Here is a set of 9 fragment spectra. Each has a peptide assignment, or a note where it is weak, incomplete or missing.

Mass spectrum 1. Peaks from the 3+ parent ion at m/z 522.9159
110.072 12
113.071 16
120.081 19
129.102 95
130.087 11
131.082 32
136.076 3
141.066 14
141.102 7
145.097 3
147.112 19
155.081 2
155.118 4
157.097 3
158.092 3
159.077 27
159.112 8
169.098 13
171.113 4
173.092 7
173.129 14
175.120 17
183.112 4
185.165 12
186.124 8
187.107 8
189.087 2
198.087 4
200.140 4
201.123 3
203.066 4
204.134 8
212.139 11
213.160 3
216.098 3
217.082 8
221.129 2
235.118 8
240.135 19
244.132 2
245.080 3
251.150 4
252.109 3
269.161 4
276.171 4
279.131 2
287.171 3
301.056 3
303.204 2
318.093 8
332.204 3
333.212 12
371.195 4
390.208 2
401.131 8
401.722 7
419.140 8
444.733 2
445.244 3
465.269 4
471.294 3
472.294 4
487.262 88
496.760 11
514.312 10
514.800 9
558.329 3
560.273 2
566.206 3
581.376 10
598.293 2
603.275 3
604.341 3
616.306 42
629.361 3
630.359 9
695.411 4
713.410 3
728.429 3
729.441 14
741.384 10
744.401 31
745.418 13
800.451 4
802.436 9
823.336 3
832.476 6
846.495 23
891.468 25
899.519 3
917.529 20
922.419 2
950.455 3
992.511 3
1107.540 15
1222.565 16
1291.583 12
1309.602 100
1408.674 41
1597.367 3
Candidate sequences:
- GTVSN(+0.98)DTFKEPSQR (prob. 99%)
Precursor mass error: -4.0 ppm
Intensity explained: 56%
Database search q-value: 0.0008
Measured neutral mass: 1565.726 Da
Residues the ladder does not order: G1-T2, S12-Q13
Peak annotations: immonium F 120.081, a2 131.082, b2-H2O 141.066, y1-NH3 158.092, b2 159.077, internal-VS-CO 159.112, internal-VS-H2O 169.098, internal-TV-CO 173.129, y1 175.120, internal-TV-H2O 183.112, internal-VS 187.107, internal-DT-CO 189.087, internal-SQ-H2O 198.087, internal-TV 201.123, internal-SN(+0.98) 203.066, internal-SQ 216.098, internal-DT 217.082, b3-H2O 240.135, y4++ 244.132, internal-FK 276.171, internal-SN(+0.98)D 318.093, y3 390.208, internal-SN(+0.98)DT 419.140, y4 487.262, y8++ 496.760, y5-H2O 598.293, y10-NH3++ 603.275, y5 616.306, y6 744.401, b8 823.336, y7 891.468, y8 992.511, y9 1107.540, y10 1222.565, y11-H2O 1291.583, y11 1309.602, y12 1408.674

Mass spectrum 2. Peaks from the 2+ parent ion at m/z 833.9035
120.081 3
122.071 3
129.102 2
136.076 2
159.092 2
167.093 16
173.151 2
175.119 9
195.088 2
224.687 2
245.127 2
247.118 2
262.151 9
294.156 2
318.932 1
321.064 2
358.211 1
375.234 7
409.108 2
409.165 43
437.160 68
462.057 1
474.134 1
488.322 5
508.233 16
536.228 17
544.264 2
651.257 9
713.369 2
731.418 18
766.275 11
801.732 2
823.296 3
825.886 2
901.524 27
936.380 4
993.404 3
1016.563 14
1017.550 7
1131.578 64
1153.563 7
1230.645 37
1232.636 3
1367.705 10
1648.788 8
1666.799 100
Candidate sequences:
- C(+39.99)VGHVDDGLGWLLSR (prob. 70%)
Measured neutral mass: 1665.792 Da
Peak annotations: immonium W 159.092, internal-GH-CO 167.093, y1 175.119, internal-GH 195.088, y2-NH3 245.127, y2 262.151, internal-VGH 294.156, y3-NH3 358.211, y3 375.234, a4 409.165, b4 437.160, y4 488.322, a5 508.233, b5 536.228, b6 651.257, y6 731.418, b7 766.275, b8 823.296, y8 901.524, b9 936.380, b10 993.404, y10 1131.578, y11 1230.645, y12 1367.705, p 1666.799

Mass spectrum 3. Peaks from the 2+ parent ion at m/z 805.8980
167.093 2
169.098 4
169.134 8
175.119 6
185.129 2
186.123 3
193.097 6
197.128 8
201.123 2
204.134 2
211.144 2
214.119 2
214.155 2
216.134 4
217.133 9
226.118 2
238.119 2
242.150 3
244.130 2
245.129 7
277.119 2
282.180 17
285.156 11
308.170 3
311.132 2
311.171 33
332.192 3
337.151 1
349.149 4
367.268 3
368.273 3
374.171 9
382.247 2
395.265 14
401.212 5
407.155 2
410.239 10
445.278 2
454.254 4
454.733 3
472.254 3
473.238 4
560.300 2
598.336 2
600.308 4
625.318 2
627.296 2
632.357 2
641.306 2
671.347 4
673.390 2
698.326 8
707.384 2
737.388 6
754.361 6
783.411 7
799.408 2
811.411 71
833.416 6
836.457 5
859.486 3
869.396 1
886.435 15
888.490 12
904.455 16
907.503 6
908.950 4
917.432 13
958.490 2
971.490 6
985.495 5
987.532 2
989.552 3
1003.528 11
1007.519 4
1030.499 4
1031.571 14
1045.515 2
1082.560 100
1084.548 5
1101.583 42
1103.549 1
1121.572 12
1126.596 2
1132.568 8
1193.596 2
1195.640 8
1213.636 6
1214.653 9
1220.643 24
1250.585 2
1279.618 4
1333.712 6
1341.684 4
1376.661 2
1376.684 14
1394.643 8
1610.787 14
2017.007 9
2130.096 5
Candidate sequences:
- FSPFEVAC(+57.02)LDIQGK (prob. 90%)
Precursor mass error: +0.3 ppm
Intensity explained: 13%
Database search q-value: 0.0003
Measured neutral mass: 1609.781 Da
Peptide ends: one end was not made by the enzyme
Residues the ladder does not order: F1-S2, P3-F4, G13-K14
Peak annotations: y2-H2O 186.123, y2 204.134, y3 332.192, y4 445.278, y5 560.300, y6 673.390, y7 833.416, y8-H2O 886.435, y8 904.455, y9 1003.528, y10 1132.568, b11 1279.618, y12 1376.684, p 1610.787

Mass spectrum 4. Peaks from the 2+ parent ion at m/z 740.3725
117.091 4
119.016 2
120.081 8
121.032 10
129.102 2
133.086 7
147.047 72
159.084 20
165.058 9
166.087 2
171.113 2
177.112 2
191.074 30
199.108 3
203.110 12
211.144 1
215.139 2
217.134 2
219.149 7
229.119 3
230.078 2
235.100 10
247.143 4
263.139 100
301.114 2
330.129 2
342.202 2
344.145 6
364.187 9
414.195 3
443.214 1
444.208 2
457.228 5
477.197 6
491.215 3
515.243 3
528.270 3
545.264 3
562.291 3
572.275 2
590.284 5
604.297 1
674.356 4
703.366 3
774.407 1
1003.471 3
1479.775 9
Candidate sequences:
- FVDDLLANDITPF (prob. 99%)
Precursor mass error: +0.8 ppm
Intensity explained: 45%
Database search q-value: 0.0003
Measured neutral mass: 1478.730 Da
Peptide ends: one end was not made by the enzyme
Residues the ladder does not order: F1-V2, N8-D9
Peak annotations: immonium F 120.081, y1 166.087, a2 219.149, b2 247.143, y2 263.139, internal-AND 301.114, internal-VDD 330.129, internal-DLL 342.202, internal-DDL 344.145, y3 364.187, internal-LAND 414.195, internal-VDDL 443.214, internal-NDIT 444.208, internal-DDLL 457.228, b4 477.197, a5 562.291, b5-H2O 572.275, b5 590.284, b6 703.366, b7 774.407, b9 1003.471

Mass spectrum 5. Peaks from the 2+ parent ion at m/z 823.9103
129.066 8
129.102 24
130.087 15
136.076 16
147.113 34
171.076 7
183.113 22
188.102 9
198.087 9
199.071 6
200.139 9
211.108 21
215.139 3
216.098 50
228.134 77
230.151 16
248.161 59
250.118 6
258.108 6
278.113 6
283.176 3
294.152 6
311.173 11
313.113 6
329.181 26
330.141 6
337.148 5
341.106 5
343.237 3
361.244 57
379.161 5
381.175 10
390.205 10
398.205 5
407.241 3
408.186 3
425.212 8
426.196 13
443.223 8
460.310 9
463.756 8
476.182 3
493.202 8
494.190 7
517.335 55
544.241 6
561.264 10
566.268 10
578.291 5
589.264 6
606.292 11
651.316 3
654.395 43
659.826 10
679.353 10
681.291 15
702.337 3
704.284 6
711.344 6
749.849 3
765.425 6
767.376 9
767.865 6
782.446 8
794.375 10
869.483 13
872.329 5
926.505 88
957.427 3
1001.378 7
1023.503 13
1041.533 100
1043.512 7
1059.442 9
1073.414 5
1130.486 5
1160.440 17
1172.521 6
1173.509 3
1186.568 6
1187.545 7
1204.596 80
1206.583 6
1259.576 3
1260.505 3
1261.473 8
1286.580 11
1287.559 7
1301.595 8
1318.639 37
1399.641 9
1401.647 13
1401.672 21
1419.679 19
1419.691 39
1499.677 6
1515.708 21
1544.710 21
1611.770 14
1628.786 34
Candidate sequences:
- LNTNYDGSQHGVLTK (prob. 99%)
Precursor mass error: +0.0 ppm
Intensity explained: 72%
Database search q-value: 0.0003
Measured neutral mass: 1645.806 Da
Peptide ends: one end was not made by the enzyme
Residues the ladder does not order: none
Peak annotations: y1-H2O 129.102, y1-NH3 130.087, immonium Y 136.076, y1 147.113, internal-NT-CO 188.102, internal-NT-H2O 198.087, a2 200.139, b2-NH3 211.108, internal-LT 215.139, internal-NT 216.098, b2 228.134, y2-H2O 230.151, y2 248.161, internal-NY-CO 250.118, internal-NY 278.113, b3-H2O 311.173, b3 329.181, internal-NTN 330.141, y3-H2O 343.237, y3 361.244, internal-TNY 379.161, internal-HGVL 407.241, b4-H2O 425.212, b4-NH3 426.196, b4 443.223, y4 460.310, y9++ 463.756, internal-NTNY 493.202, internal-TNYD 494.190, y5 517.335, a5 578.291, b5-NH3 589.264, b5 606.292, y12-NH3++ 651.316, y6 654.395, y12++ 659.826, b6-NH3 704.284, y7-NH3 765.425, y14++ 767.376, y7 782.446, y8 869.483, y9 926.505, y10 1041.533, b10 1130.486, y11 1204.596, b12 1286.580, y12 1318.639, y13-H2O 1401.672, y13 1419.691, y14-H2O 1515.708

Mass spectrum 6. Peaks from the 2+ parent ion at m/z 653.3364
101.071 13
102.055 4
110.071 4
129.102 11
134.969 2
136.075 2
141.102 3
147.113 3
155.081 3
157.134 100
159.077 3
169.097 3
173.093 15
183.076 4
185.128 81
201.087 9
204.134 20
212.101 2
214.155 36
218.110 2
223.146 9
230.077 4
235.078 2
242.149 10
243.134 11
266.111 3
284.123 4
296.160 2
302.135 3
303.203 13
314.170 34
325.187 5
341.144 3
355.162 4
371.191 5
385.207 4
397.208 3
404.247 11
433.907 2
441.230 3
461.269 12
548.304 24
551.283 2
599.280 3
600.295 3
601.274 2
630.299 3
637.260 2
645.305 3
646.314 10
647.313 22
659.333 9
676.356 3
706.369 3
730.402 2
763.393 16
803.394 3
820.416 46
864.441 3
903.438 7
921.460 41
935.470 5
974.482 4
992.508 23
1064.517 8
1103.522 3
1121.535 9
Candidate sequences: no confident match
Measured neutral mass: 1304.658 Da

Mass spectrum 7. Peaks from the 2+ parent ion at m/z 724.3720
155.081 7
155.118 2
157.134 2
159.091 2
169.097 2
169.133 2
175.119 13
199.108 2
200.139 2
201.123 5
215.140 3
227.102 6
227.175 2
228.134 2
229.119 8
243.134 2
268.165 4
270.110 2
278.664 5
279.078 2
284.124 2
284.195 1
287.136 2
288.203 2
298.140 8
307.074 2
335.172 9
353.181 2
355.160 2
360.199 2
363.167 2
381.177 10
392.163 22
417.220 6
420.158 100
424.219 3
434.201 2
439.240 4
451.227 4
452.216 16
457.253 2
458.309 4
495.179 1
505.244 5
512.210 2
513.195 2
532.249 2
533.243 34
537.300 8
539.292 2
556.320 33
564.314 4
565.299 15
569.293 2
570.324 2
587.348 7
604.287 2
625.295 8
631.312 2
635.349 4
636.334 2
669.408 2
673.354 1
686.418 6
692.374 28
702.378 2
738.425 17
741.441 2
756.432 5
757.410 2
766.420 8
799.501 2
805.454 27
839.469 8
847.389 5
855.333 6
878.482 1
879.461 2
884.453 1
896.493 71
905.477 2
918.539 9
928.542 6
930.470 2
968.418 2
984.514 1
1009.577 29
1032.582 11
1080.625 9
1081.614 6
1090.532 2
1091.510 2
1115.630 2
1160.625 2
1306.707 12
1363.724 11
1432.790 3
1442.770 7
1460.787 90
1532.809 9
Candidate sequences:
- ESAQNLLGALFER (prob. 90%)
Precursor mass error: -11.9 ppm
Intensity explained: 15%
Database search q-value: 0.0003
Measured neutral mass: 1446.729 Da
Residues the ladder does not order: E1-A3, F11-E12
Peak annotations: y1 175.119, b3-H2O 270.110, y2-NH3 287.136, y3-NH3 434.201, y3 451.227, b5-H2O 512.210, b5-NH3 513.195, y4 564.314, b6-H2O 625.295, y5 635.349, y6 692.374, y7 805.454, b9 884.453, y8 918.539, y9 1032.582, y10 1160.625

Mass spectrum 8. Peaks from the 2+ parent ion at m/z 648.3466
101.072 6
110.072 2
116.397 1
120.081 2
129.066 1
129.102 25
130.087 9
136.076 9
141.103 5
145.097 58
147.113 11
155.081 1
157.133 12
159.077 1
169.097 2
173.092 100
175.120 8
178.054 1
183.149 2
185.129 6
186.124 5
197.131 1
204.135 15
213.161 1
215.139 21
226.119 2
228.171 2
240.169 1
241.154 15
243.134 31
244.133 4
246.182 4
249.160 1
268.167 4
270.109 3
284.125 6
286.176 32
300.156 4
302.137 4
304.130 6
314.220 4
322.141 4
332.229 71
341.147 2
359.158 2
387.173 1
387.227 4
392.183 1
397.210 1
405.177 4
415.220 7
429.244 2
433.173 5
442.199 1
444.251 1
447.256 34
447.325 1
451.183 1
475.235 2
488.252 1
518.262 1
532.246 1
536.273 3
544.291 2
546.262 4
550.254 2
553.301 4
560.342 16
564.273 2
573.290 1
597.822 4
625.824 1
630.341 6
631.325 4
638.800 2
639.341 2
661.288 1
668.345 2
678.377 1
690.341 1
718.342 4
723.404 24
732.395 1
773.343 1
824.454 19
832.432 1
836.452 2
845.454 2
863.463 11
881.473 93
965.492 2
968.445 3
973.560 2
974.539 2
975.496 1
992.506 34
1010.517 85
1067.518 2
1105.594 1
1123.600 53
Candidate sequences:
- TAIEGTYIDK(+57.02)K (prob. 75%)
Measured neutral mass: 1294.679 Da
Peak annotations: y1-H2O 129.102, y1-NH3 130.087, immonium Y 136.076, a2 145.097, y1 147.113, b2-H2O 155.081, internal-AI-CO 157.133, internal-GT 159.077, b2 173.092, internal-AI 185.129, internal-IE-CO 215.139, internal-IE 243.134, b3-H2O 268.167, b3 286.176, internal-IEG 300.156, internal-GTY-H2O 304.130, y2-H2O 314.220, internal-GTY 322.141, y2 332.229, internal-YID 392.183, b4-H2O 397.210, b4 415.220, y3-H2O 429.244, y3 447.256, internal-EGTY 451.183, y9-H2O++ 553.301, y4 560.342, b6 573.290, y10++ 597.822, p-H2O++ 639.341, b7-H2O 718.342, y5 723.404, y6 824.454, y7-H2O 863.463, y7 881.473, y8-H2O 992.506, y8 1010.517, y9-H2O 1105.594, y9 1123.600

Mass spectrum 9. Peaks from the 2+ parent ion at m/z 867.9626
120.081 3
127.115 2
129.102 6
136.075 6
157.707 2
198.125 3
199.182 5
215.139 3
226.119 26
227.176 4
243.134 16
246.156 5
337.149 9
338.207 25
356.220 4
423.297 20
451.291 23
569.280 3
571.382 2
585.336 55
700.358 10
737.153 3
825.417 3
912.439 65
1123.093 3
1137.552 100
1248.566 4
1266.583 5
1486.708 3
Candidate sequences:
- Q(+0.98)LLIEPQPDDPLEAR (prob. 75%)
- QLLIEPQPDDPLEAR picked at isotope +1 (prob. 10%)
Deamidation and a 13C precursor both add about 1 Da.
Measured neutral mass: 1733.911 Da
Peak annotations (top candidate): internal-PQ-CO 198.125, internal-LL-CO 199.182, a2 215.139, internal-PQ 226.119, internal-LL 227.176, b2 243.134, y2 246.156, b3-H2O 338.207, b3 356.220, b4-H2O 451.291, y10++ 569.280, y5 585.336, y6 700.358, y8 912.439, y10 1137.552, y11 1266.583

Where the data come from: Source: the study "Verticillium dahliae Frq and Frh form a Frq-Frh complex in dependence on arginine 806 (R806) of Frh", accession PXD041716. Biological source: Verticillium dahliae JR2. The study tests whether the clock proteins Frq and Frh of the plant pathogenic fungus Verticillium dahliae form a complex, and whether this depends on arginine 806 of Frh. GFP pull-downs from strains expressing Frh-GFP or Frh(R806H)-GFP were compared with a wild-type control carrying free GFP, in three biological replicates. Peptides were produced with trypsin as the protease. Mass spectrometer used: Q Exactive HF. Note that fragments of known charge are reported as if singly charged.